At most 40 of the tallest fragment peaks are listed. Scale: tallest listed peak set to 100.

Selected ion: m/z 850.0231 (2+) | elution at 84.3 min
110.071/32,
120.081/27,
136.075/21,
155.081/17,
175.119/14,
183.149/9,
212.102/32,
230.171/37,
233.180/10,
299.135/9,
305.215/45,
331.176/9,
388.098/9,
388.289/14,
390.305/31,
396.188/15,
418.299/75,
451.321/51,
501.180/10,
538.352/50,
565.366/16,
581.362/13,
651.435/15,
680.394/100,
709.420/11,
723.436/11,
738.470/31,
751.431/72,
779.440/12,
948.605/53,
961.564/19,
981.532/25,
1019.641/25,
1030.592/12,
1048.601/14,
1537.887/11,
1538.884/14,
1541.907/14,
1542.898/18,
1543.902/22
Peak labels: y1 +K(+304.21) 451.321 | y2 +S 538.352 | y3 +I 651.435 | y4 +S 738.470 | y6 +PL 948.605 | y7 +A 1019.641 | b1 +(+304.21)-L 418.299 | b2 +F 565.366 | b3 +D 680.394 | b4 +A 751.431 | b6 +PL 961.564 | b7 +S 1048.601 | b7-18 1030.592 | a1 390.305 | a4 723.436 | imm(F) 120.081 | cleaved tag 305.215
Best match: (+304.21)-LFDAPLSISK(+304.21)
P(correct): 0.90
Mods: a TMTpro tag on the N-terminus and a TMTpro tag on K10
Molecular formula: C67[13C]14H133N13[15N]4O21
Precursor mass error: +6.1 ppm
Observed mass: 1698.032 Da

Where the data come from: Organism of origin: Homo sapiens. Experimental condition: material: cells. Protease for the digest: trypsin. These are HCD spectra.